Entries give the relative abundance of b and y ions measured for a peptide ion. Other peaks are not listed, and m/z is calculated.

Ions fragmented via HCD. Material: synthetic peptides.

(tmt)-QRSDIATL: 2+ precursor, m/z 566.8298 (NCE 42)
132.1019,70 <y1>
233.1496,100 <y2>
358.2288,10 <b1>
358.6981,999 <b4++>
415.2401,110 <b5++>
450.7587,120 <b6++>
501.2825,50 <b7++>
716.3889,110 <b4>
829.4730,30 <b5>
900.5101,30 <b6>

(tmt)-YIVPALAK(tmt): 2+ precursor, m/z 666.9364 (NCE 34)
376.2757,160 <y1>
393.2336,330 <b1>
447.3128,110 <y2>
506.3176,480 <b2>
560.3969,110 <y3>
605.3860,619 <b3>
728.4868,999 <y5>
773.4759,40 <b5>
827.5552,180 <y6>
940.6393,130 <y7>
957.5970,30 <b7>

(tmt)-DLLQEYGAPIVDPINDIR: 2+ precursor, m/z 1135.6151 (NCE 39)
175.1190,140 <y1>
288.2030,589 <y2>
345.1971,310 <b1>
403.2299,20 <y3>
458.2812,270 <b2>
517.2729,20 <y4>
571.3653,220 <b3>
699.4238,180 <b4>
727.4097,999 <y6>
828.4664,240 <b5>
842.4366,30 <y7>
963.5202,50 <y17++>
991.5298,90 <b6>
1048.5513,140 <b7>
1119.5884,140 <b8>
1151.6418,70 <y10>
1279.7004,40 <y12>
1329.7252,20 <b10>
1442.7638,30 <y13>
1543.8206,20 <b12>
1571.8064,20 <y14>

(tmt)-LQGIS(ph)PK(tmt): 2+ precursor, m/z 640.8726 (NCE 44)
343.2543,729 <b1>
376.2757,460 <y1>
471.3128,509 <b2>
473.3285,999 <y2>
528.3343,519 <b3>
641.4184,210 <b4>

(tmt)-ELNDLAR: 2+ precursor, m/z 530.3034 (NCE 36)
175.1190,410 <y1>
246.1561,40 <y2>
359.2401,480 <y3>
472.2969,80 <b2>
474.2671,20 <y4>
586.3398,100 <b3>
588.3100,40 <y5>
701.3668,999 <b4>
814.4508,190 <b5>
885.4879,120 <b6>

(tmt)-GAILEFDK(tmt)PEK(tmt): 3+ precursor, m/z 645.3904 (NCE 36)
287.1917,70 <b1>
358.2288,170 <b2>
376.2757,140 <y1>
471.3128,200 <b3>
480.3181,999 <y4++>
505.3183,30 <y2>
537.8316,40 <y5++>
584.3969,140 <b4>
602.3711,390 <y3>
611.3658,120 <y6++>
666.9000,190 <b8++>
675.8871,70 <y7++>
713.4395,190 <b5>
715.4264,10 <b9++>
732.4291,110 <y8++>
779.9477,70 <b10++>
788.9712,120 <y9++>
824.4897,30 <y10++>
860.5079,50 <b6>
959.6290,50 <y4>
975.5349,519 <b7>
1074.6559,30 <y5>
1221.7244,30 <y6>
1332.7927,10 <b8>
1350.7670,20 <y7>
1463.8510,20 <y8>

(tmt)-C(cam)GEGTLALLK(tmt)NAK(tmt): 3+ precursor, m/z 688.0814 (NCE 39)
376.2757,999 <y1>
390.2009,669 <b1>
447.2223,200 <b2>
447.3128,539 <y2>
459.8105,310 <y4++>
516.3525,360 <y5++>
561.3558,879 <y3>
572.8945,220 <y6++>
576.2649,559 <b3>
608.4131,150 <y7++>
633.2864,220 <b4>
664.9551,70 <y8++>
715.4789,70 <y9++>
734.3340,539 <b5>
743.9897,220 <y10++>
751.4443,220 <b10++>
808.4658,160 <b11++>
837.0217,180 <y12++>
843.9843,90 <b12++>
847.4181,420 <b6>
918.6136,200 <y4>
1031.5393,170 <b8>
1215.8190,110 <y7>

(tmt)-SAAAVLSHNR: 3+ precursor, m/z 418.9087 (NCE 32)
175.1190,140 <y1>
213.6140,70 <y3++>
257.1300,60 <y4++>
289.1619,60 <y2>
313.6721,50 <y5++>
317.2022,20 <b1>
388.2393,100 <b2>
426.2208,130 <y3>
459.2765,410 <b3>
513.2528,569 <y4>
530.3136,999 <b4>
626.3369,450 <y5>
629.3820,420 <b5>
725.4053,60 <y6>
742.4661,30 <b6>
796.4424,20 <y7>
829.4981,10 <b7>